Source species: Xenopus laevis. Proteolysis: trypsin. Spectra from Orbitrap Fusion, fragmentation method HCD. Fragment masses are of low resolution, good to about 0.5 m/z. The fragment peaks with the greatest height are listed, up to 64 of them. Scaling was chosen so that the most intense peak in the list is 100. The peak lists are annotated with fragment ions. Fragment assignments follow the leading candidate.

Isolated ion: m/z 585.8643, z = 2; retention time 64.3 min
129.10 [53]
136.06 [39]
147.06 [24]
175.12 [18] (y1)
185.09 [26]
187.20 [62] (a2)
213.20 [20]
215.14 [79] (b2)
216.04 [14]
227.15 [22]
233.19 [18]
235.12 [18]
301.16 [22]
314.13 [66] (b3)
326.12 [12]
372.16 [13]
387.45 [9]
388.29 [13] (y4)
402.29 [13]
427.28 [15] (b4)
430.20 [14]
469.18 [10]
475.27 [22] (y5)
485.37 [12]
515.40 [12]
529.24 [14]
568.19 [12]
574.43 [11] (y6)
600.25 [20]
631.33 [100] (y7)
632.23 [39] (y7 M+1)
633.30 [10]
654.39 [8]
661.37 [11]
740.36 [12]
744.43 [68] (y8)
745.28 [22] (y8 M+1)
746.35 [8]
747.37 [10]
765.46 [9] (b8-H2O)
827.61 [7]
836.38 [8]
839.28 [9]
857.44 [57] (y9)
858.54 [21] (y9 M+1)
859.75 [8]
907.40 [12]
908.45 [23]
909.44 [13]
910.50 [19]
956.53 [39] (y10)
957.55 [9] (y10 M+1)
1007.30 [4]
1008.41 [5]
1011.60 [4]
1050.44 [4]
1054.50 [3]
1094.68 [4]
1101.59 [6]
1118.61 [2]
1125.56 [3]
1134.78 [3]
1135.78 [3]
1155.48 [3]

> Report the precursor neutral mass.
The value is 1169.714 Da, the product of (m/z − 1.00728) and 2.

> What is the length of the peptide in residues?
Length: 12 residues.

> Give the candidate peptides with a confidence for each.
#1 TLVLIGVSGVGR - high

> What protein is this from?
55 kDa erythrocyte membrane protein (XELAEV_18022353mg, A0A974HN48), residues 287 to 298; it is shared, with other genes numbering 1.

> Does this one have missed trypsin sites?
It has none.